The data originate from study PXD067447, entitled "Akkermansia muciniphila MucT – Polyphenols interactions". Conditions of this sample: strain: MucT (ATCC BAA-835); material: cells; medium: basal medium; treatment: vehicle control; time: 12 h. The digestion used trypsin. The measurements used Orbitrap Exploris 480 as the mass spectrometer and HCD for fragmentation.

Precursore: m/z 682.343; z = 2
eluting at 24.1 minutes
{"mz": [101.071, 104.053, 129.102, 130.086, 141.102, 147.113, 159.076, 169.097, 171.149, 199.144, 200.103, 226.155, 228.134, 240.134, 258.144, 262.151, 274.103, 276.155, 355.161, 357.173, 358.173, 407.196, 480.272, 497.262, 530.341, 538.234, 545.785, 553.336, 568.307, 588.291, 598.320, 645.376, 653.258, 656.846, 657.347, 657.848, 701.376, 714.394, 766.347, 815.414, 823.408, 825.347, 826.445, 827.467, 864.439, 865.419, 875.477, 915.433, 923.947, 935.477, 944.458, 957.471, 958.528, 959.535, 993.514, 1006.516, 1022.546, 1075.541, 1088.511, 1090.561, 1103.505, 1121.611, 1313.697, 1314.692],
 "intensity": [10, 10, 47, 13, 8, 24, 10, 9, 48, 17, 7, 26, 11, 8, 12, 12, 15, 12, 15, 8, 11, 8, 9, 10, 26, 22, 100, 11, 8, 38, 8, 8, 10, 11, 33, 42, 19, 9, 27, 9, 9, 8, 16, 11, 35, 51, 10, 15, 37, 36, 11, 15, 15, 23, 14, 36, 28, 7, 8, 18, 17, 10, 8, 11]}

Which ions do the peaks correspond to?
imm(Q) (101.071) | imm(M) (104.053) | b2 (159.076) | b4 (358.173) | y5 (588.291) | y6 (701.376) | y7 (864.439) | y8 (935.477) | y9 (1006.516)

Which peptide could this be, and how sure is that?
ASAQAAYLPAMNR, probability 99%

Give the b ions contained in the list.
b2 and b4.

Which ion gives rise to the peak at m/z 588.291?
m/z 588.291, ion y5, the last 5 residues (PAMNR), charge 1+.